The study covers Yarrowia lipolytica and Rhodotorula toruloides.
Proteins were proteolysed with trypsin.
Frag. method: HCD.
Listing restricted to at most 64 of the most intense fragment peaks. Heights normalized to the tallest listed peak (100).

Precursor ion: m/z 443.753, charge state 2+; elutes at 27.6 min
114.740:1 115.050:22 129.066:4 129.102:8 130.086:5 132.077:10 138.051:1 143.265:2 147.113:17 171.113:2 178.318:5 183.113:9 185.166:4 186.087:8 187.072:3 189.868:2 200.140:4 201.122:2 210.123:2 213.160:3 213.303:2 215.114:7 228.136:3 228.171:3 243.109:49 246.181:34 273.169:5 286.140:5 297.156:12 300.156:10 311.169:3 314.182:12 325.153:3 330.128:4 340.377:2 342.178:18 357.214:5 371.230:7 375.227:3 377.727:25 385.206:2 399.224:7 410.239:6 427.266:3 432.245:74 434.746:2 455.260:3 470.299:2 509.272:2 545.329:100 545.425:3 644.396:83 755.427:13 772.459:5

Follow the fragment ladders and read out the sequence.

The neutral mass is 885.491 Da for the 2+ precursor at m/z 443.753.

y series, read from the C-terminus, starting from water plus a proton (19.018):
y1 147.113: +128.095 = K
y2 246.181: +99.068 = V
y3 375.227: +129.046 = E
y4 432.245: +57.018 = G
y5 545.329: +113.084 = L/I
y6 644.396: +99.067 = V
y7 772.459: +128.063 = Q
Gap from the last y ion to MH+: 114.04 = possibly N, or G + G

b series read N-terminus first; origin at a proton (1.007):
b(n) 115.050: +114.043 = possibly N, or G + G
b(n) 243.109: +128.059 = Q
b(n) 342.178: +99.069 = V
b(n) 455.260: +113.082 = L/I

Sequence with mass gaps: [114.043 Da]QVLGEVK. Mass does not tell L from I, so L stands for either.

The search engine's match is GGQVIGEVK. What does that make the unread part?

114.043 Da is GG, whose residues add up to 114.043.
The whole peptide comes to 885.492 Da, against 885.491 measured.

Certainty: firm, 99%
Peaks accounted for: b(2) at 115.050, y(1)-H2O at 129.102, y(1)-NH3 at 130.086, y(1) at 147.113, int(IG) at 171.113, int(VI-CO) at 185.166, int(GQ) at 186.087, int(GE) at 187.072, int(QV-CO) at 200.140, int(VI) at 213.160, a(3) at 215.114, int(QV) at 228.136, y(2)-H2O at 228.171, b(3) at 243.109, y(2) at 246.181, y(5)++ at 273.169, int(GEV) at 286.140, int(IGE) at 300.156, a(4) at 314.182, b(4)-NH3 at 325.153, b(4) at 342.178, y(3)-H2O at 357.214, y(3) at 375.227, y(7)-H2O++ at 377.727, int(VIGE) at 399.224, a(5) at 427.266, y(4) at 432.245, parent-H2O++ at 434.746, b(5) at 455.260, y(5) at 545.329, y(6) at 644.396, y(7)-NH3 at 755.427, y(7) at 772.459